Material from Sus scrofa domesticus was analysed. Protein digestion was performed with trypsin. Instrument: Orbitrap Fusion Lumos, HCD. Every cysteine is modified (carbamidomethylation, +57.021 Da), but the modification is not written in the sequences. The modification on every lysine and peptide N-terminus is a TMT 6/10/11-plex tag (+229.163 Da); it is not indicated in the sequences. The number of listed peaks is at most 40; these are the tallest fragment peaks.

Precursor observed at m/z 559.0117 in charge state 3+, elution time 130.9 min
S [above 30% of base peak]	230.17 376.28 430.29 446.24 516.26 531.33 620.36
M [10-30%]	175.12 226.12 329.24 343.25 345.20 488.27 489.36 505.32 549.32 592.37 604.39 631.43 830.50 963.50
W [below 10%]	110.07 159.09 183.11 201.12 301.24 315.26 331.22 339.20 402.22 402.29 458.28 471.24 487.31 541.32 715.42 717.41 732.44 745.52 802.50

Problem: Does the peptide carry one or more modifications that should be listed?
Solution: Nope.

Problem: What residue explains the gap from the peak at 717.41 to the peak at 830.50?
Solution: The residue matching the gap of 113.09 is leucine or isoleucine (L/I), residue mass 113.08.

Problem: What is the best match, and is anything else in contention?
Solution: VYGAPLLQVEK
Estimated confidence: 99%
Other candidates: none found

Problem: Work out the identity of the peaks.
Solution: 226.12 (internal-GAP); 230.17 (tag ion); 301.24 (a1); 329.24 (b1); 339.20 (internal-GAPL); 376.28 (y1); 487.31 (y2-H2O); 505.32 (y2); 549.32 (b3); 592.37 (y9++); 604.39 (y3); 620.36 (b4); 715.42 (y4-NH3); 717.41 (b5); 732.44 (y4); 802.50 (a6); 830.50 (b6)